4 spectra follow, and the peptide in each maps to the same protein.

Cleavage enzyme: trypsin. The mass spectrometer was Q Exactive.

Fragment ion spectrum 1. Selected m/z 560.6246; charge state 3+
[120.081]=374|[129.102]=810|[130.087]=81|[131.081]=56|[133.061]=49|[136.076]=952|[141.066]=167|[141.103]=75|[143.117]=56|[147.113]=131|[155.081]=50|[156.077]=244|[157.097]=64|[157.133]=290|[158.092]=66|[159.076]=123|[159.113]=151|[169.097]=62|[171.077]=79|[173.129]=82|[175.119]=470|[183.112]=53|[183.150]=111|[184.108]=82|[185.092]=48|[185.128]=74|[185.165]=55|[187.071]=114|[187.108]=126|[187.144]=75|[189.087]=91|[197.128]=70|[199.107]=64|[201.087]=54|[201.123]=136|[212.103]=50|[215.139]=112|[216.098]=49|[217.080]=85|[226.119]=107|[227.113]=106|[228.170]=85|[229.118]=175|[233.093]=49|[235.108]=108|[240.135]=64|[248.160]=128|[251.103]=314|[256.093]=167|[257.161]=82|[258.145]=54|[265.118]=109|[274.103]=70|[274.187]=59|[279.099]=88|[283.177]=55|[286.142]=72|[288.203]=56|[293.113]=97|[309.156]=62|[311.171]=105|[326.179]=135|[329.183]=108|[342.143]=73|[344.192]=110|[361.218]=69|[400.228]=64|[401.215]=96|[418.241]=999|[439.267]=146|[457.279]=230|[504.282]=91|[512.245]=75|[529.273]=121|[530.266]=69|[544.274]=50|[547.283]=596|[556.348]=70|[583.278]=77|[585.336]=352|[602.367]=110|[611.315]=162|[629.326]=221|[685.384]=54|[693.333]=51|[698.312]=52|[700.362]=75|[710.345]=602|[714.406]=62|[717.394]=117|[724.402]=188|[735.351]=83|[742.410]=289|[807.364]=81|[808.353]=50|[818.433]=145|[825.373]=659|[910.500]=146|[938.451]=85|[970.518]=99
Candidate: ADVKGGTIIDYEGSVR 0.99
Interpreted peaks:
* 136.076 = immonium Y
* 158.092 = y1-17
* 159.076 = a2
* 159.113 = int. SV-28
* 169.097 = int. SV-18
* 175.119 = y1
* 187.071 = b2
* 187.108 = int. SV
* 187.144 = int. TI-28
* 197.128 = int. TI-18
* 199.107 = b4-17(2+)
* 201.123 = int. ID-28
* 215.139 = int. TI
* 216.098 = int. GGT
* 228.170 = int. VK
* 229.118 = int. ID
* 251.103 = int. DY-28
* 256.093 = int. EGS-18
* 257.161 = y2-17
* 258.145 = a3
* 265.118 = int. YE-28
* 274.103 = int. EGS
* 274.187 = y2
* 279.099 = int. DY
* 286.142 = b3
* 293.113 = int. YE
* 329.183 = int. GGTI
* 344.192 = y3-17
* 361.218 = y3
* 400.228 = y4-18
* 401.215 = y4-17
* 418.241 = y4
* 529.273 = y5-18
* 547.283 = y5
* 611.315 = b7-18
* 629.326 = b7
* 710.345 = y6
* 724.402 = b8-18
* 742.410 = b8
* 807.364 = y7-18
* 808.353 = y7-17
* 825.373 = y7
* 938.451 = y8
* 970.518 = b10

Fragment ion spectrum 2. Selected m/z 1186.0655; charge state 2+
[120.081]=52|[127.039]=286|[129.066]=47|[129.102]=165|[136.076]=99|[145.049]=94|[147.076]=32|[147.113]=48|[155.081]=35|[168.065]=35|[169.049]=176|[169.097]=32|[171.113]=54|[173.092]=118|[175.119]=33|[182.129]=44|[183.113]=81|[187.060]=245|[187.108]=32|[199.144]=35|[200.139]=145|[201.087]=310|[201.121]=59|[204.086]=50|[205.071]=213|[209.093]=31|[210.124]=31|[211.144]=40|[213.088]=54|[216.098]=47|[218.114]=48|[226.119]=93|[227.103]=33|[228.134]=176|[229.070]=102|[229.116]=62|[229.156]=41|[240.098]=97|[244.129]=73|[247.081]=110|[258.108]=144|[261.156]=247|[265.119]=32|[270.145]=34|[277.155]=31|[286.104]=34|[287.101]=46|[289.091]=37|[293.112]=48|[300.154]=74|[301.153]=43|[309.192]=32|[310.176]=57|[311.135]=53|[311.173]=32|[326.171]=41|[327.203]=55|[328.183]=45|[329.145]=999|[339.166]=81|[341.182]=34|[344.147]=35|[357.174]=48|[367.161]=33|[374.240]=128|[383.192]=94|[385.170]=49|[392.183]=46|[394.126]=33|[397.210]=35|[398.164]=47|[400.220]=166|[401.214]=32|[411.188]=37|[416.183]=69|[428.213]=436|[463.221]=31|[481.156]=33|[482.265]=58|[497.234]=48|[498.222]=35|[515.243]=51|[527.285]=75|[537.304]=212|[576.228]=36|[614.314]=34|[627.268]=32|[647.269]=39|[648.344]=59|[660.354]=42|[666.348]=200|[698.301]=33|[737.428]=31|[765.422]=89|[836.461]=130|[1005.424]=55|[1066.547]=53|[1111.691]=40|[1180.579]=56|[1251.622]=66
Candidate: AEQVVSYDDLANTEAVEYLNK 0.99
Interpreted peaks:
* 129.102 = y1-18
* 136.076 = immonium Y
* 147.113 = y1
* 169.097 = int. VS-18
* 171.113 = int. AV
* 173.092 = a2
* 187.108 = int. VS
* 199.144 = int. VV
* 200.139 = int. QV-28
* 201.087 = b2
* 216.098 = int. NT
* 228.134 = int. QV
* 240.098 = int. EQ-18
* 244.129 = y2-17
* 258.108 = int. EQ
* 261.156 = y2
* 265.119 = int. EY-28
* 277.155 = int. YL
* 293.112 = int. EY
* 300.154 = int. DLA
* 301.153 = a3
* 311.135 = b3-18
* 327.203 = int. QVV
* 329.145 = b3
* 339.166 = int. EQV-18
* 344.147 = int. DDL
* 357.174 = int. EQV
* 374.240 = y3
* 392.183 = int. VEY
* 394.126 = int. YDD
* 400.220 = a4
* 411.188 = b4-17
* 428.213 = b4
* 463.221 = int. AVEY
* 481.156 = int. SYDD
* 527.285 = b5
* 537.304 = y4
* 614.314 = b6
* 648.344 = y5-18
* 666.348 = y5
* 765.422 = y6
* 836.461 = y7
* 1066.547 = y9
* 1180.579 = y10
* 1251.622 = y11

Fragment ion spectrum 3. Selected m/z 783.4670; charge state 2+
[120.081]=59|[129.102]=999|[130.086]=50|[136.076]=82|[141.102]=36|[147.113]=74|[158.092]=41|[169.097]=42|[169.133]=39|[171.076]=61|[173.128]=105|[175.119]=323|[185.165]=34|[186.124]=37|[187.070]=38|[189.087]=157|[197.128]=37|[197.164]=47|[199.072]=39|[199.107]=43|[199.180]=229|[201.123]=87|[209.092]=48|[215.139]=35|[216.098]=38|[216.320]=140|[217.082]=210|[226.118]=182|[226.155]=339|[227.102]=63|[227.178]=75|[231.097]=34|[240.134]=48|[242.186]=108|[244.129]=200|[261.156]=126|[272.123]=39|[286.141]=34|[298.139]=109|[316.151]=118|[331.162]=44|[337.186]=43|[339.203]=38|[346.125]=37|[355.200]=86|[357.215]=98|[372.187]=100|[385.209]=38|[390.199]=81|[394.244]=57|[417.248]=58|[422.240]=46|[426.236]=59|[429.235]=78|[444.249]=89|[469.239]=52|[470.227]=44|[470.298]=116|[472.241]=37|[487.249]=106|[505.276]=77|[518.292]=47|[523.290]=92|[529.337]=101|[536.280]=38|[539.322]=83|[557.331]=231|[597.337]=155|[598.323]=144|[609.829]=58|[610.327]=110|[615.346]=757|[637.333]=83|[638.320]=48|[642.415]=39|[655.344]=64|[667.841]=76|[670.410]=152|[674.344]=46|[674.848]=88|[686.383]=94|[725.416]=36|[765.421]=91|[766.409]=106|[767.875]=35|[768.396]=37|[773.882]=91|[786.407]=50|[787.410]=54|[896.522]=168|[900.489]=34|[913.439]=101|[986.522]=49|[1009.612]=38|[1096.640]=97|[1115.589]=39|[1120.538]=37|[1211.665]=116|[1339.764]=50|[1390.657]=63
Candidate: ILKDSLLPAPKENK 0.99
Interpreted peaks:
* 129.102 = y1-18
* 130.086 = y1-17
* 147.113 = y1
* 199.180 = a2
* 227.178 = b2
* 244.129 = y2-17
* 261.156 = y2
* 298.139 = int. DSL-18
* 316.151 = int. DSL
* 331.162 = int. KDS
* 337.186 = int. PKE-18
* 355.200 = int. PKE
* 357.215 = int. LKD
* 372.187 = y3-18
* 390.199 = y3
* 394.244 = int. PAPK
* 426.236 = int. APKE
* 429.235 = int. DSLL
* 444.249 = int. LKDS
* 469.239 = int. PKEN
* 470.298 = b4
* 518.292 = y4
* 523.290 = int. PAPKE
* 529.337 = a5
* 539.322 = b5-18
* 557.331 = b5
* 597.337 = y5-18
* 598.323 = y5-17
* 615.346 = y5
* 637.333 = int. PAPKEN
* 642.415 = a6
* 670.410 = b6
* 686.383 = y6
* 765.421 = y7-18
* 766.409 = y7-17
* 896.522 = y8
* 1009.612 = y9
* 1096.640 = y10
* 1211.665 = y11
* 1339.764 = y12

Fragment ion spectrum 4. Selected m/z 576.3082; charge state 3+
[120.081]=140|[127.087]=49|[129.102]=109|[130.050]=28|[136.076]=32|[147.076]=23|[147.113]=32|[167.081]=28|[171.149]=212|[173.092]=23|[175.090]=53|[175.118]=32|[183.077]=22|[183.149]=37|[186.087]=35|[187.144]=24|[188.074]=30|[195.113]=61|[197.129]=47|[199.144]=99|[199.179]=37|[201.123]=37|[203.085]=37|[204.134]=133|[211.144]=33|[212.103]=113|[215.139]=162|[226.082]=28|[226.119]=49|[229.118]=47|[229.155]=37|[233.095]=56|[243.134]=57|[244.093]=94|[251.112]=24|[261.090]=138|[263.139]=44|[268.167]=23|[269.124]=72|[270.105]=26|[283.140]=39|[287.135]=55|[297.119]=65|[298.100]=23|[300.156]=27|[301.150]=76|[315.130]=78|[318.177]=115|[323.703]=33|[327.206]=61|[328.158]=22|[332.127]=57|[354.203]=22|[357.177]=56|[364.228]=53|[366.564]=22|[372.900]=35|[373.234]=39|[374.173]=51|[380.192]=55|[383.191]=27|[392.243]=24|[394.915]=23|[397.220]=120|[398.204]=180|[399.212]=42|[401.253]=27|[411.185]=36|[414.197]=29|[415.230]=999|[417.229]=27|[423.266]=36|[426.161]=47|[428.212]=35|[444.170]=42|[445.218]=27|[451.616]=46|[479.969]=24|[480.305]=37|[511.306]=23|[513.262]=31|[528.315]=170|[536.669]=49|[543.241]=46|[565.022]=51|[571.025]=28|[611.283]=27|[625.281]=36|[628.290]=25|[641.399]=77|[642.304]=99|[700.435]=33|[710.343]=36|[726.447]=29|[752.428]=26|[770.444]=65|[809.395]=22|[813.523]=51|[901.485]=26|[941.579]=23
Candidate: VVEANELAMEIIPNGK 0.99
Interpreted peaks:
* 129.102 = y1-18
* 147.113 = y1
* 171.149 = a2
* 199.144 = b2
* 204.134 = y2
* 269.124 = int. PNG
* 297.119 = int. EAN-18
* 300.156 = int. VEA
* 301.150 = y3-17
* 315.130 = int. EAN
* 318.177 = y3
* 332.127 = int. AME
* 357.177 = int. NEL
* 374.173 = int. MEI
* 397.220 = y4-18
* 398.204 = y4-17
* 414.197 = int. VEAN
* 415.230 = y4
* 428.212 = int. ANEL
* 444.170 = int. EANE
* 513.262 = b5
* 528.315 = y5
* 625.281 = b6-17
* 641.399 = y6
* 642.304 = b6
* 752.428 = y7-18
* 770.444 = y7
* 901.485 = y8

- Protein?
  UTP--glucose-1-phosphate uridylyltransferase (AA0117_g7352, A0A177DF97, Alternaria alternata).

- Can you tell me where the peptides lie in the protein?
  AEQVVSYDDLANTEAVEYLNK (103-123), ILKDSLLPAPKENK (212-225), ADVKGGTIIDYEGSVR (297-312), VVEANELAMEIIPNGK (351-366).

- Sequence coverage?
  13%, that is 67 of 522 residues.